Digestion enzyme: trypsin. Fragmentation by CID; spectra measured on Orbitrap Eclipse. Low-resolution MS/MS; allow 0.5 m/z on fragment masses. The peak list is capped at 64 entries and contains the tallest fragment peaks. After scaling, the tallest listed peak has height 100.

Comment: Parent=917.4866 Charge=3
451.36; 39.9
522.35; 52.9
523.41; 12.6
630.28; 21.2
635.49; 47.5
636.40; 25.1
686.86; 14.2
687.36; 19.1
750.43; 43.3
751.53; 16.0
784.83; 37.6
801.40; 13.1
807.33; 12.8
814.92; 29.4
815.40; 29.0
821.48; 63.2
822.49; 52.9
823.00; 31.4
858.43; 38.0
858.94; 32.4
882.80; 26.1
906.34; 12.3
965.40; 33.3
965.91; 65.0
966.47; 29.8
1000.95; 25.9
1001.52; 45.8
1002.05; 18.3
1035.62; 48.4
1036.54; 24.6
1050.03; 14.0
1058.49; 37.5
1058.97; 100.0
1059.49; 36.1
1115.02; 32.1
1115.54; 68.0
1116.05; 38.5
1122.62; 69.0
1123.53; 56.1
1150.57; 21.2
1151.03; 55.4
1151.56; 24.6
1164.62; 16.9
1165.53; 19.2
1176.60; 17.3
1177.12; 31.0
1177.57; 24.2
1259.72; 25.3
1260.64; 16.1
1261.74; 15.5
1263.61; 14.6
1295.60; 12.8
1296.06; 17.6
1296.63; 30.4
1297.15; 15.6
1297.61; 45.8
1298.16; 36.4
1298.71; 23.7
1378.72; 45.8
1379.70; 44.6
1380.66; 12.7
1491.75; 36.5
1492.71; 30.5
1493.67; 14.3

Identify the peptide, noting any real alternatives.
[TMTpro]-NTWTVEEVDLHSDVADLAK[TMTpro] 0.99

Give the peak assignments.
451.36 = y1 | 522.35 = y2 | 635.49 = y3 | 750.43 = y4 | 821.48 = y5 | 1035.62 = y7 | 1122.62 = y8 | 1259.72 = y9 | 630.28 = y9++ | 687.36 = y10++ | 1116.05 = y17++ | 807.33 = b4 | 1164.62 = b7 | 1263.61 = b8 | 1378.72 = b9 | 1491.75 = b10 | 814.92 = b11++ | 965.91 = b14++ | 1000.95 = b15++ | 1058.97 = b16++ | 1115.54 = b17++ | 1151.03 = b18++ | 858.43 = y13++ or b12++ | 523.41 = y2 isotope | 636.40 = y3 isotope | 751.53 = y4 isotope | 1036.54 = y7 isotope | 1123.53 = y8 isotope | 1260.64 = y9 isotope | 1379.70 = b9 isotope | 1492.71 = b10 isotope